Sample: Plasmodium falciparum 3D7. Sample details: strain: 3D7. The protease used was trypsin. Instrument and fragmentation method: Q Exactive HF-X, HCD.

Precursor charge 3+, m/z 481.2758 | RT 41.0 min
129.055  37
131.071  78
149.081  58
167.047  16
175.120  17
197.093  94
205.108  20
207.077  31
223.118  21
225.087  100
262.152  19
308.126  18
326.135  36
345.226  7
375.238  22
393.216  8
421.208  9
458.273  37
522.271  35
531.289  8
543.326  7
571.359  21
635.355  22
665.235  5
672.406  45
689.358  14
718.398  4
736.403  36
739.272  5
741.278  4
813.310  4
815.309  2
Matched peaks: 175.120 [y1] | 345.226 [y3] | 531.289 [y5] | 689.358 [y7] | 543.326 [b5] | 393.216 [y8-17^2]
Proposed peptides:
#1 LSSRVPISAADVAR (0.90)
Calculated mass: 1440.8049 Da
Cleavages seen: 5 of 13
Protein: ribose-phosphate diphosphokinase (PF3D7_1325100, Q8IE67)
Position in protein: 215-228
Stretches of unproven order: L1-V5, P6-I7, S8-A9, A10-D11, V12-A13